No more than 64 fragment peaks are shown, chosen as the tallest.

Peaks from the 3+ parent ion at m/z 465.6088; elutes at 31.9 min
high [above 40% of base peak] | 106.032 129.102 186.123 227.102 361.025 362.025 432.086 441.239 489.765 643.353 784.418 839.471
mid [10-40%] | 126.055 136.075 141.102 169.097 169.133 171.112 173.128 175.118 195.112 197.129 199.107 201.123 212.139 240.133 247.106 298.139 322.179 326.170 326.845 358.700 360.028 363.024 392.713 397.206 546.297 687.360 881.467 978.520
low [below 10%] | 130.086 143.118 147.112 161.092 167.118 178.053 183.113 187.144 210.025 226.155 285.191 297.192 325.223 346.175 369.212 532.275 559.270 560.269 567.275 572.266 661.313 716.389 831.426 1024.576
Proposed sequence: IGTVGKPVPGNSLR (prob. 90%)
Mods: none; Formula: C61H107N19O18; Theoretical neutral mass: 1393.8041 Da; Share of listed intensity explained: 17%; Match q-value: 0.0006; Precursor neutral mass: 1393.805 Da; Order taken from the database: I1-G2, T3-K6, P7-V8, G10-L13
Marked peaks:
- 143.12: a2
- 171.11: b2
- 175.12: y1
- 322.18: y6(2+)
- 546.30: y5
- 643.35: y6
- 839.47: y8

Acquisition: Digestion was done with trypsin. Instrument = orbitrap; fragmentation = HCD.